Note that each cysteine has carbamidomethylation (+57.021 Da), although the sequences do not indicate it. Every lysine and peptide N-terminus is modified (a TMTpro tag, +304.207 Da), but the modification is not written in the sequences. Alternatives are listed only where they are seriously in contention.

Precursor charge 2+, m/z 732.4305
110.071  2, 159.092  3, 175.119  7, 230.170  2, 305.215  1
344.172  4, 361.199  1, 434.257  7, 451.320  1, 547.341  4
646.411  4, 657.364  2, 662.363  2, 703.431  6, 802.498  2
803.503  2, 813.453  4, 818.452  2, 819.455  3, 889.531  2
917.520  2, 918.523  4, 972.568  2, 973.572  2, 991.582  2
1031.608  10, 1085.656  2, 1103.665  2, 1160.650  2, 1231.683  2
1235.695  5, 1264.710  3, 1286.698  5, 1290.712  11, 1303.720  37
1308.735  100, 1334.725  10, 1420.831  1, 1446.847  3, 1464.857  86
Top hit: EIVGVSTIWR (90%)
Modifications: only the fixed ones | Formula: C61[13C]7H111N15[15N]2O18 | Bonds covered: 8 of 9 | Organism: Rattus norvegicus | Precursor neutral mass: 1462.846 Da | Order not fixed by the main ion series: T7-I8
Assignments:
110.071  2 "?", 159.092  3 "imm(W)", 175.119  7 "y1", 230.170  2 "?", 305.215  1 "intact tag"
344.172  4 "y2-NH3", 361.199  1 "y2", 434.257  7 "b1", 451.320  1 "?", 547.341  4 "b2"
646.411  4 "b3", 657.364  2 "?", 662.363  2 "y5", 703.431  6 "b4", 802.498  2 "b5"
803.503  2 "?", 813.453  4 "?", 818.452  2 "y7", 819.455  3 "?", 889.531  2 "b6"
917.520  2 "y8", 918.523  4 "?", 972.568  2 "b7-H2O", 973.572  2 "?", 991.582  2 "?"
1031.608  10 "?", 1085.656  2 "b8-H2O", 1103.665  2 "b8", 1160.650  2 "?", 1231.683  2 "?"
1235.695  5 "?", 1264.710  3 "?", 1286.698  5 "?", 1290.712  11 "?", 1303.720  37 "?"
1308.735  100 "?", 1334.725  10 "?", 1420.831  1 "?", 1446.847  3 "?", 1464.857  86 "?"

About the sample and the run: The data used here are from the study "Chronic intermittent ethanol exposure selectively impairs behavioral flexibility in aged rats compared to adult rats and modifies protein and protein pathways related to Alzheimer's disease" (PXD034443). Sample: Rattus norvegicus. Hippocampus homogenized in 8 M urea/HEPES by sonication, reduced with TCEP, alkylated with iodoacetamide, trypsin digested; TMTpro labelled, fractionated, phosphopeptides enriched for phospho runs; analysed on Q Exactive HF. Proteolysis was carried out with trypsin. The instrument in this experiment was Q Exactive HF.